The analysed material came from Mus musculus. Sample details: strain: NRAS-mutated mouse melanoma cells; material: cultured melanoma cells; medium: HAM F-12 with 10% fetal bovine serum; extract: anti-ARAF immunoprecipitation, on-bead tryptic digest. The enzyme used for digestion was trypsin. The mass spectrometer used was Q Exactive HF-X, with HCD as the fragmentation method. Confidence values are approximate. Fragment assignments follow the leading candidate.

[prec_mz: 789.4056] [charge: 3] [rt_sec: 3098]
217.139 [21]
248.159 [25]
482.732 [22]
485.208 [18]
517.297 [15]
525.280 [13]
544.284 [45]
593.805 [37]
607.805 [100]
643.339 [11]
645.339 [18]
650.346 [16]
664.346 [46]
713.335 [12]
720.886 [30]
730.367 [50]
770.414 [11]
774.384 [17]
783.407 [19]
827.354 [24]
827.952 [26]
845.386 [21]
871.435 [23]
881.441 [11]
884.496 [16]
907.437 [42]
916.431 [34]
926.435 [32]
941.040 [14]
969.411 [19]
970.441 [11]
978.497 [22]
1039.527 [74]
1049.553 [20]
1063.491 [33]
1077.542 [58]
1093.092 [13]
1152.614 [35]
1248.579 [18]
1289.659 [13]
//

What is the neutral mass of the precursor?
2365.195 Da = 3 × (m/z − 1.00728).

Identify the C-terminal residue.
K (lysine).

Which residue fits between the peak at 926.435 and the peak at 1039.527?
The interval measures 113.092 and matches leucine or isoleucine (L/I), residue mass 113.084.

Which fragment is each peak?
248.159 -> y2, 713.335 -> y6, 926.435 -> y8, 1039.527 -> y9, 1152.614 -> y10, 1289.659 -> y11, 645.339 -> y11 2+, 664.346 -> b6, 907.437 -> b8, 482.732 -> b9 2+, 1077.542 -> b10, 607.805 -> b11 2+, 720.886 -> b13 2+, 770.414 -> b14 2+, 978.497 -> b18 2+, 1049.553 -> a10, 783.407 -> parent-H2O 3+

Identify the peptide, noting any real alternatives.
AADRIHQDGIHILVNMNGYTK, 99%

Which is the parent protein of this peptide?
UDP-N-acetylglucosamine--peptide N-acetylglucosaminyltransferase 110 kDa subunit (Ogt, Q8CGY8), residues 624 to 644.

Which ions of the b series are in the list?
b6, b8, b9, b10, b11, b13, b14 and b18.

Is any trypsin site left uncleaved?
The sequence shows 1: after R4.

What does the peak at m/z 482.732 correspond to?
Peak at m/z 482.732, assigned b9 2+: the first 9 residues (AADRIHQDG), charge 2+.